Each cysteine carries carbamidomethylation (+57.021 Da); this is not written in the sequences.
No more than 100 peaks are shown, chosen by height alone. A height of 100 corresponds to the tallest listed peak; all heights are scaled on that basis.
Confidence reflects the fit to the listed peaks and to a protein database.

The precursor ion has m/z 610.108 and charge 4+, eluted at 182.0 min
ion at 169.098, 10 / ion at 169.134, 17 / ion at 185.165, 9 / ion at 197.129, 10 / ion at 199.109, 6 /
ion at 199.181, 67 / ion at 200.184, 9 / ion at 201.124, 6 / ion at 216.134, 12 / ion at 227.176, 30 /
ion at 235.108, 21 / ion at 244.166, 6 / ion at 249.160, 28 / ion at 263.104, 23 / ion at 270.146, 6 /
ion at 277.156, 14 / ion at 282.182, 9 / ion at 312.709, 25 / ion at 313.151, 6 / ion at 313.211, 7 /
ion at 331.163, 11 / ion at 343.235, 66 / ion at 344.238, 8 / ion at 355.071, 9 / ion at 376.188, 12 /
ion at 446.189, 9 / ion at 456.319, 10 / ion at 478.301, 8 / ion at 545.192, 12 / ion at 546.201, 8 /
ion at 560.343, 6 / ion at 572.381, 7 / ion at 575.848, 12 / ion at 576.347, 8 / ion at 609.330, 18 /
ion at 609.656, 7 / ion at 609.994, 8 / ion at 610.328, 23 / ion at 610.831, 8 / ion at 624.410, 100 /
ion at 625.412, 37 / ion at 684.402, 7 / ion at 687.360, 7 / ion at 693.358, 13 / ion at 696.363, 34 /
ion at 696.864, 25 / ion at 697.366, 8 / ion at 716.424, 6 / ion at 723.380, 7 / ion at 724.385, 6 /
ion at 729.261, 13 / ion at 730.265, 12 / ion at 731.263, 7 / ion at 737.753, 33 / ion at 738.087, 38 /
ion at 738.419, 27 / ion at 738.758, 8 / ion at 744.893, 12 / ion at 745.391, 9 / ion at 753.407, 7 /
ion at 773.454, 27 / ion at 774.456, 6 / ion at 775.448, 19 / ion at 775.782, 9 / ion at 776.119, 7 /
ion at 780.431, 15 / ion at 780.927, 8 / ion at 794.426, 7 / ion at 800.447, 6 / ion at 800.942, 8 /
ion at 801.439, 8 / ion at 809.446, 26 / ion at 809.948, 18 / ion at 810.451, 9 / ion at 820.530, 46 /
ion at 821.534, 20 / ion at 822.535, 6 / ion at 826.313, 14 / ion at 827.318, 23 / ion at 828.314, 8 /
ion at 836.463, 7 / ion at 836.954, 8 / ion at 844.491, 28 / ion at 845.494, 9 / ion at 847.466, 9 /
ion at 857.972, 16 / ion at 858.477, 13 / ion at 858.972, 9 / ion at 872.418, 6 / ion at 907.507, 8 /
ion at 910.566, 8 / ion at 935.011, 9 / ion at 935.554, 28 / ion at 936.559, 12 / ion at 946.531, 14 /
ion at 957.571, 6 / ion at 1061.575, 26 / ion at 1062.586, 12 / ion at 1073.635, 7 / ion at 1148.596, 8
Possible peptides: {"LLSLLRDVYVDSKDPVPALPVK": "99%"}
Modified residues: none
Theoretical neutral mass: 2436.3992 Da
Intensity explained: 57%
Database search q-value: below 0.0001
Source protein: NADH dehydrogenase [ubiquinone] 1 alpha subcomplex assembly factor 4 (Ndufaf4, Q9D1H6)
Residues: 61-82
Species: Mus musculus
Measured neutral mass: 2436.403 Da
Residues whose order the peaks leave open: S3-V8, V10-D11, S12-K13, P17-A18, P20-K22
Peak assignments:
169.10: internal PA
169.13: internal PV-CO
197.13: internal PV
199.18: a2
200.18: a2 M+1
201.12: internal LS
216.13: internal SK
227.18: b2
282.18: internal PAL
312.71: y6^2+
313.15: internal DSK-H2O
313.21: y6^2+ M+1
331.16: internal DSK
343.24: y3
344.24: y3 M+1
446.19: internal DSKD
456.32: y4
478.30: internal PVPAL
575.85: y11^2+
576.35: y11^2+ M+1
624.41: y6
625.41: y6 M+1
737.75: y20^3+
738.09: y20^3+ M+1
738.42: y20^3+ M+2
738.76: y20^3+ M+3
775.45: y21^3+
775.78: y21^3+ M+1
776.12: y21^3+ M+2
800.45: b14-H2O^2+
800.94: b14-NH3^2+
801.44: b14-NH3^2+ M+1
809.45: b14^2+
809.95: b14^2+ M+1
810.45: b14^2+ M+2
820.53: y8
821.53: y8 M+1
822.54: y8 M+2
857.97: b15^2+
858.48: b15^2+ M+1
858.97: b15^2+ M+2
907.51: b16^2+
910.57: b8
935.55: y9
936.56: y9 M+1
1073.64: b9

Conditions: The sample under study is from Mus musculus. Experimental condition: material: primary hepatocytes; genotype: liver-specific Cluh knockout. Enzyme used for proteolysis: trypsin. Spectra were acquired by HCD fragmentation; the instrument was Q Exactive.